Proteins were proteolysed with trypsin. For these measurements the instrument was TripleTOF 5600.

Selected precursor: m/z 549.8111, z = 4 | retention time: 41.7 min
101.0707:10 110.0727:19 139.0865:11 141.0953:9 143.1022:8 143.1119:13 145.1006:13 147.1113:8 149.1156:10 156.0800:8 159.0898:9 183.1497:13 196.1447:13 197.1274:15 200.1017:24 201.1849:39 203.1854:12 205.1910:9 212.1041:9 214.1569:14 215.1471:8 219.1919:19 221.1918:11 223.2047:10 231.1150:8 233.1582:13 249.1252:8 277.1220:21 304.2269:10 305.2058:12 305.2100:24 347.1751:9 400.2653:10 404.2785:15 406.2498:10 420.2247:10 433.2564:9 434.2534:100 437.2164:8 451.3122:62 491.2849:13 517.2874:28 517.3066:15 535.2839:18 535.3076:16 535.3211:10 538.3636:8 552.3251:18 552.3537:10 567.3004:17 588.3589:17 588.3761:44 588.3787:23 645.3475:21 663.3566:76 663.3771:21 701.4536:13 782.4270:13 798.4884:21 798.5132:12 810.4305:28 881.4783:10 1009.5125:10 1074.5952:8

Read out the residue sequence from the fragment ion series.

The precursor at m/z 549.8111, charge 4+, has a neutral mass of 2195.215 Da.

We read the y series from the C-terminus, starting from water plus a proton (19.018):
y1 451.3122: +432.2944 = K(+304.21)
y2 588.3761: +137.0639 = H
y3 701.4536: +113.0775 = L/I
y4 798.5132: +97.0596 = P
The last y ion falls 1397.71 short of MH+, which corresponds to unidentified residues

b-ion ladder, read starting at the N-terminus, from a single proton (1.007):
b1 434.2534: +433.2461 = E with the terminal +304.21
b2 535.3076: +101.0542 = T
b3 663.3566: +128.0490 = Q
b4 810.4305: +147.0739 = F
b5 881.4783: +71.0478 = A

Across the two ladders, b 881.4783 to the complement of y 798.5132: 517.24 = unidentified residues

Combined: [+304.2054]-ETQFA[517.24 Da]PLHK[+304.2054]. These steps give only the mass of each gap. I and L are not distinguished.

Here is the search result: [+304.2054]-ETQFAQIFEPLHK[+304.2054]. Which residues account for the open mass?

517.24 Da is QIFE, whose residues add up to 517.254.
Its calculated mass is 2195.220 Da, and the precursor gives 2195.215.

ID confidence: 0.99
Labelled peaks: 101.0707 -> imm Q; 110.0727 -> imm H; 305.2100 -> cleaved tag; 434.2534 -> b1; 451.3122 -> y1; 517.2874 -> b2-18; 535.3076 -> b2; 588.3761 -> y2; 645.3475 -> b3-18; 663.3566 -> b3; 701.4536 -> y3; 782.4270 -> a4; 798.5132 -> y4; 810.4305 -> b4; 881.4783 -> b5; 1009.5125 -> b6